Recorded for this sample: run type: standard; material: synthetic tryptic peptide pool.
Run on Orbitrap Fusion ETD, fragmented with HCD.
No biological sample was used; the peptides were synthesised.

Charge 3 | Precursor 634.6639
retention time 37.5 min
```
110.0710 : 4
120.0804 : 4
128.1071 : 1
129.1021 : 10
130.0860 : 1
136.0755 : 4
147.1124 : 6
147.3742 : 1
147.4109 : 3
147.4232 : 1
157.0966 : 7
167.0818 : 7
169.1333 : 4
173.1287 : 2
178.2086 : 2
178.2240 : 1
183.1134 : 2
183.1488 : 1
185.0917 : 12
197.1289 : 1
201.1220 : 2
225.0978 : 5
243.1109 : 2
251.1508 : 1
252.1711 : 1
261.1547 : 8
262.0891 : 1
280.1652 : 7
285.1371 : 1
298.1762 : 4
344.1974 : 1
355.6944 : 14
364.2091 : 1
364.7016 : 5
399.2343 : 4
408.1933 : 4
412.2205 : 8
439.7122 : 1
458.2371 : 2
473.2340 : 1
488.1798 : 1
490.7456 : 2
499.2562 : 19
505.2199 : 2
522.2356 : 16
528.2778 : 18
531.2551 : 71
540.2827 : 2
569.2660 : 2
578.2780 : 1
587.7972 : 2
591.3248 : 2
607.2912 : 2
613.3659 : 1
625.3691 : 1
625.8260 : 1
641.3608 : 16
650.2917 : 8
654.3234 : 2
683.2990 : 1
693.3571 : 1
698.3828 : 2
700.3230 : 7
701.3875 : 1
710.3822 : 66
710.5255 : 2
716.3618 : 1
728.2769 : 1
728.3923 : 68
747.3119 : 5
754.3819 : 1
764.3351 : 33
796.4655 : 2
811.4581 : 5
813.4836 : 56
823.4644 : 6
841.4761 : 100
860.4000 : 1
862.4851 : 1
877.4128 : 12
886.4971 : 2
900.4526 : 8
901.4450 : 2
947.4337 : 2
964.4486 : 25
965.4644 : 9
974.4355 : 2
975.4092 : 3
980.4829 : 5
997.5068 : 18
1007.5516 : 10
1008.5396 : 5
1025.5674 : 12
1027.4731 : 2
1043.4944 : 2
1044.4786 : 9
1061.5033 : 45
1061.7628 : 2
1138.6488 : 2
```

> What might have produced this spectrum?
1. RELELSLPSLNQNM[+15.9949]NK 99%

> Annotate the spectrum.
129.10 (y_1-H2O); 130.09 (y_1-NH3); 147.11 (y_1); 157.10 (int PS-CO); 167.08 (int PS-H2O); 173.13 (int LS-CO); 183.11 (int LS-H2O); 185.09 (int PS); 201.12 (int LS); 243.11 (int NQ); 261.15 (y_2); 262.09 (int NM[+15.9949]); 280.17 (int SLP-H2O); 298.18 (int SLP); 344.20 (y_3-CH4SO); 355.69 (b_6-H2O++); 364.70 (b_6++); 399.23 (b_3); 408.19 (y_3); 412.22 (int PSLN); 458.24 (y_4-CH4SO); 499.26 (y_9-CH4SO++); 522.24 (y_4); 528.28 (b_4); 531.26 (y_9++); 540.28 (int PSLNQ); 587.80 (y_10++); 613.37 (a_5); 641.36 (b_5); 650.29 (y_5); 654.32 (int PSLNQN); 710.38 (b_6-H2O); 728.39 (b_6); 747.31 (y_6-NH3); 764.34 (y_6); 813.48 (a_7); 823.46 (b_7-H2O); 841.48 (b_7); 860.40 (y_7-NH3); 877.41 (y_7); 900.45 (y_8-CH4SO); 901.45 (y_8-CH4SO iso1); 947.43 (y_8-NH3); 964.45 (y_8); 965.46 (y_8 iso1); 997.51 (y_9-CH4SO); 1007.55 (b_9-H2O); 1008.54 (b_9-NH3); 1025.57 (b_9); 1043.49 (y_9-H2O); 1044.48 (y_9-NH3); 1061.50 (y_9); 1138.65 (b_10)

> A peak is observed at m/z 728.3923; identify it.
That peak, m/z 728.3923, is b_6: the first 6 residues (RELELS), charge 1+.